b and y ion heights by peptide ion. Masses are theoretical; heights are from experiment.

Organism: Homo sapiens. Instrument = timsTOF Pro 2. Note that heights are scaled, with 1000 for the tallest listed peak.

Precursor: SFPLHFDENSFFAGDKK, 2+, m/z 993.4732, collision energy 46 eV
mz[275.2078]=1000 "y2"
mz[332.1605]=582 "b3"
mz[518.2933]=791 "y5"
mz[582.3035]=465 "b5"
mz[729.3719]=644 "b6"
mz[812.4301]=349 "y7"
mz[844.3988]=542 "b7"
mz[899.4622]=287 "y8"
mz[973.4414]=333 "b8"
mz[1013.5051]=225 "y9"
mz[1087.4844]=279 "b9"
mz[1142.5476]=504 "y10"
mz[1257.5746]=240 "y11"
mz[1404.6431]=542 "y12"
mz[1654.7860]=318 "y14"

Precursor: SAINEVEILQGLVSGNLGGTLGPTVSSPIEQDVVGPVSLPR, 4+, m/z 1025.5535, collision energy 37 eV
mz[472.2878]=414 "y4"
mz[725.4304]=285 "y7"
mz[743.3570]=151 "b7"
mz[824.4988]=269 "y8"
mz[1017.5469]=1000 "y20^2"

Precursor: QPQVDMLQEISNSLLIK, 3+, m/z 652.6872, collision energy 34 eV
mz[354.1772]=223 "b3"
mz[373.2809]=562 "y3"
mz[444.2816]=1000 "y8^2"
mz[453.2456]=653 "b4"
mz[573.3970]=686 "y5"
mz[687.4399]=438 "y6"
mz[699.3130]=471 "b6"
mz[774.4720]=975 "y7"
mz[812.3971]=620 "b7"
mz[887.5560]=604 "y8"
mz[940.4557]=661 "b8"
mz[1016.5986]=661 "y9"
mz[1069.4983]=934 "b9"
mz[1144.6572]=488 "y10"

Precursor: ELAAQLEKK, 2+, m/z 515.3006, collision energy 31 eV
mz[314.1711]=667 "b3"
mz[385.2082]=714 "b4"
mz[513.2667]=552 "b5"
mz[626.3508]=676 "b6"
mz[645.3930]=1000 "y5"
mz[716.4301]=628 "y6"
mz[787.4672]=752 "y7"

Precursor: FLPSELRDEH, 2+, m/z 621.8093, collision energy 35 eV
mz[261.1598]=488 "b2"
mz[285.1194]=342 "y2"
mz[556.2474]=45 "y4"
mz[669.3315]=261 "y5"
mz[798.3741]=231 "y6"
mz[885.4061]=498 "y7"
mz[958.4993]=382 "b8"
mz[982.4589]=1000 "y8"
mz[1087.5419]=166 "b9"

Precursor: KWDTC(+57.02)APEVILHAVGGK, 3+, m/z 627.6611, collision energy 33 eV
mz[315.1815]=219 "b2"
mz[341.2057]=291 "y7^2"
mz[360.2242]=208 "y4"
mz[381.6656]=288 "b6^2"
mz[397.7478]=393 "y8^2"
mz[430.1920]=324 "b7^2"
mz[430.2085]=158 "b3"
mz[431.2613]=294 "y5"
mz[447.2820]=363 "y9^2"
mz[494.7133]=488 "b8^2"
mz[531.2562]=249 "b4"
mz[544.2475]=357 "b9^2"
mz[560.3297]=432 "y11^2"
mz[568.3202]=1000 "y6"
mz[595.8482]=183 "y12^2"
mz[600.7896]=266 "b10^2"
mz[675.8635]=238 "y13^2"
mz[681.4042]=881 "y7"
mz[691.2868]=211 "b5"
mz[725.8610]=258 "b12^2"
mz[726.3874]=238 "y14^2"
mz[761.3796]=280 "b13^2"
mz[762.3239]=598 "b6"
mz[783.9009]=25 "y15^2"
mz[794.4883]=673 "y8"
mz[810.9138]=186 "b14^2"
mz[839.4245]=377 "b15^2"
mz[867.9352]=139 "b16^2"
mz[876.9406]=249 "y16^2"
mz[893.5567]=191 "y9"
mz[988.4193]=238 "b8"
mz[1022.5993]=269 "y10"
mz[1087.4877]=291 "b9"
mz[1119.6521]=119 "y11"
mz[1190.6892]=94 "y12"
mz[1200.5718]=590 "b10"
mz[1313.6559]=130 "b11"

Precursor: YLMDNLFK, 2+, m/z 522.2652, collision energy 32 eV
mz[294.1812]=371 "y2"
mz[407.2653]=707 "y3"
mz[636.3351]=862 "y5"
mz[750.3491]=931 "b6"
mz[767.3756]=1000 "y6"
mz[880.4597]=517 "y7"

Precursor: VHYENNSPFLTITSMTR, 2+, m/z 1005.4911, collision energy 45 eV
mz[400.1979]=854 "b3"
mz[407.2071]=796 "y3"
mz[494.2391]=1000 "y4"
mz[595.2868]=718 "y5"
mz[643.2834]=883 "b5"
mz[708.3709]=476 "y6"
mz[757.3264]=107 "b6"
mz[809.4186]=825 "y7"
mz[844.3584]=689 "b7"
mz[922.5026]=573 "y8"
mz[1166.6238]=126 "y10"
mz[1201.5636]=233 "b10"
mz[1367.6987]=262 "y12"
mz[1481.7417]=767 "y13"

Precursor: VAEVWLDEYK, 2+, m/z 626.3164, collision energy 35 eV
mz[300.1554]=479 "b3"
mz[399.2238]=1000 "b4"
mz[439.2187]=803 "y3"
mz[554.2457]=957 "y4"
mz[585.3031]=744 "b5"
mz[667.3297]=487 "y5"
mz[853.4091]=632 "y6"
mz[952.4775]=709 "y7"
mz[1081.5200]=402 "y8"
mz[1152.5571]=521 "y9"